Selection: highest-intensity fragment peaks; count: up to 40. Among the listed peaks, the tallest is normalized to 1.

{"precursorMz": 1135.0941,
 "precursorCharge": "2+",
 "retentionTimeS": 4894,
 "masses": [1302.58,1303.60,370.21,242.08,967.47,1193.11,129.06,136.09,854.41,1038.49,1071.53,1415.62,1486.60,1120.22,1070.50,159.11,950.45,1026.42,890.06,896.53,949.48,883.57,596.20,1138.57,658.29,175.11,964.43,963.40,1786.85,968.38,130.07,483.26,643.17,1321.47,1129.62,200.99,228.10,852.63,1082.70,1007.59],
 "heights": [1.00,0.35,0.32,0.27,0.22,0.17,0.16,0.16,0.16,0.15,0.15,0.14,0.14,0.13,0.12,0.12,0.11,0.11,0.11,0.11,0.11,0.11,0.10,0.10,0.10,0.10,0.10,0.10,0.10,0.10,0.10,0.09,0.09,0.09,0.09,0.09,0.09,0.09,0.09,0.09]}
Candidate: LQQLGGGEAIPLEGREENIVF - good, 90%
Modifications: none
Precursor mass error: -0.6 ppm
Intensity explained: 52%
Bond coverage: 7 of 20
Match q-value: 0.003
Neutral mass: 2268.174 Da
Order not fixed by the main ion series: L1-Q2, G5-E8, P11-E13, G14-F21
Fragment ions: 963.40 -> y8 | 1302.58 -> y11 | 1415.62 -> y12 | 1486.60 -> y13 | 1786.85 -> y17 | 242.08 -> b2 | 370.21 -> b3 | 483.26 -> b4 | 854.41 -> b9 | 967.47 -> b10 | 949.48 -> b10-H2O | 950.45 -> b10-NH3 or y18++ | 968.38 -> b10 M+1 | 1303.60 -> y11 M+1

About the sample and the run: The digesting enzyme was trypsin. Instrument used: Orbitrap Fusion. Fragmentation used: HCD. Fragment tolerance: 0.5 m/z.